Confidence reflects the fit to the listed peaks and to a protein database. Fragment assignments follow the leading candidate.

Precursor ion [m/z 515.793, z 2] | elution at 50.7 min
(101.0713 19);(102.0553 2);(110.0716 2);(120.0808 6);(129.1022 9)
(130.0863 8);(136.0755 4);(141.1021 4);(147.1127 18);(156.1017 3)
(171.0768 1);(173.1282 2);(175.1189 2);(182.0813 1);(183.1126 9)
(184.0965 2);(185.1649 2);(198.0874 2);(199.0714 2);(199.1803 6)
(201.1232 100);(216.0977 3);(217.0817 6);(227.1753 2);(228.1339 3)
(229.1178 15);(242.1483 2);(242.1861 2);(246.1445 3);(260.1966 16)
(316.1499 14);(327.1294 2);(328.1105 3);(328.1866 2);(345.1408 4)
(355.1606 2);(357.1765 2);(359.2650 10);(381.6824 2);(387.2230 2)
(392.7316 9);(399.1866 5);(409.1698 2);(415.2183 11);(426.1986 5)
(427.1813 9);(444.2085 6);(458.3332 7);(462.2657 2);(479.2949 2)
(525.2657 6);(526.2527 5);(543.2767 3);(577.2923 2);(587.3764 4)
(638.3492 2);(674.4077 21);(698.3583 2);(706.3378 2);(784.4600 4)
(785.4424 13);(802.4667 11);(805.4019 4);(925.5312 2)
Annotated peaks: 147.1127 is y1 | 260.1966 is y2 | 359.2650 is y3 | 458.3332 is y4 | 587.3764 is y5 | 674.4077 is y6 | 802.4667 is y7 | 229.1178 is b2 | 357.1765 is b3 | 444.2085 is b4 | 129.1022 is y1-18 | 130.0863 is y1-17 | 242.1861 is y2-18 | 784.4600 is y7-18 | 785.4424 is y7-17 | 392.7316 is y7-18(2+) | 426.1986 is b4-18 | 427.1813 is b4-17 | 201.1232 is a2 | 198.0874 is int(QS-18) | 199.0714 is int(SE-18) | 216.0977 is int(QS) | 217.0817 is int(SE) | 242.1483 is int(LQ) | 316.1499 is int(SEV) | 327.1294 is int(QSE-18) | 328.1866 is int(EVV) | 345.1408 is int(QSE) | 415.2183 is int(SEVV) | 101.0713 is Imm-Q | 102.0553 is Imm-E
Possible sequences:
1. DLQSEVVIK (firm, 99%)
Monoisotopic mass: 1029.5706 Da; Backbone bonds with an ion: 7 of 8; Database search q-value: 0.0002; Protein's organism: Drosophila melanogaster

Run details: Derived from Drosophila melanogaster. Proteins were proteolysed with trypsin. Instrument and fragmentation method: Q Exactive, HCD.